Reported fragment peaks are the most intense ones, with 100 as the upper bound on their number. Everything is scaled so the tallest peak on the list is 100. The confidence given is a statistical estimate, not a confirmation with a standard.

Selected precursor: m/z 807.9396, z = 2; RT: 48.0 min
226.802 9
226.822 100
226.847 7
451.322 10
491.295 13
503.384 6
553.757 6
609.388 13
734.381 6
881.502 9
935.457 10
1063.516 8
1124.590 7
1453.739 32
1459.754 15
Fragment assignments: 451.322 y1, 609.388 y3, 881.502 y6, 1124.590 y8, 491.295 b1, 734.381 b3, 935.457 b5, 1063.516 b7
ID: (tmtpro)-WNESNAGTK(tmtpro), near certain, 99%
Monoisotopic mass: 1613.8659 Da | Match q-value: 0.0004 | From protein: Bdellovibrio beta-sandwich domain-containing protein (Bd1859, Q6MLZ4) | Position in protein: 307-315 | Species: Bdellovibrio bacteriovorus | Neutral mass: 1613.865 Da | Order taken from the database: N2-E3, S4-N5

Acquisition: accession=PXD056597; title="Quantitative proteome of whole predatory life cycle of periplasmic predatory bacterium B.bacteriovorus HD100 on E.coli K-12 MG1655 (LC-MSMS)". Organism of origin: Bdellovibrio bacteriovorus HD100. The sample: strain: HD100 and K-12 MG1655; material: cell pellet; genotype: wild type; medium: Ca/HEPES buffer. Protease for the digest: trypsin. The mass spectrometer was Orbitrap Fusion Lumos.